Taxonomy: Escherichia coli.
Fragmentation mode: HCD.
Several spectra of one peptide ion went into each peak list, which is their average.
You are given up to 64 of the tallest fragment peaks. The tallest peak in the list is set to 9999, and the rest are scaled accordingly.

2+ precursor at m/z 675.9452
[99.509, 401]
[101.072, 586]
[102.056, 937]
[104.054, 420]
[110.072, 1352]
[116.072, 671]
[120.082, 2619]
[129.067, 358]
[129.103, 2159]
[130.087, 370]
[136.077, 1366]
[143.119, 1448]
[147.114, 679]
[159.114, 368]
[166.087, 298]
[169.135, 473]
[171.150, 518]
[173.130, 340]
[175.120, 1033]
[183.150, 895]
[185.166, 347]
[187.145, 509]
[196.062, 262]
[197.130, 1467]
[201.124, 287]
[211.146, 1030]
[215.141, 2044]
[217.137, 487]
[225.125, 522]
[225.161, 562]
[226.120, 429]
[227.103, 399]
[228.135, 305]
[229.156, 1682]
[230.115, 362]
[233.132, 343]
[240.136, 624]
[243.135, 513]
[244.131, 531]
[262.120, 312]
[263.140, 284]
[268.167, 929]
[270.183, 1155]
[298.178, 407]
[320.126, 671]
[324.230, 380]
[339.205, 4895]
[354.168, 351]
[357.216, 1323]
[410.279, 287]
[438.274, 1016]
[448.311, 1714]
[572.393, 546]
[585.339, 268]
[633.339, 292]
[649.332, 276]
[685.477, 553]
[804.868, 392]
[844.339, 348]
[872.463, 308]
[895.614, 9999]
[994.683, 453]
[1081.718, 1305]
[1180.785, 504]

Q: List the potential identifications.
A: {"AVVSVPIIGIVKR": "99%"}

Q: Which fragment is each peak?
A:
y1	175.120
y5	572.393
y6	685.477
y8	895.614
y8(2+)	448.311
y9	994.683
y10	1081.718
y11	1180.785
b3	270.183
b4	357.216
b4-H2O	339.205
b5-H2O	438.274
a2	143.119
internal-VP-CO	169.135
internal-PI-CO	183.150
internal-VP	197.130
internal-PI	211.146
internal-PII	324.230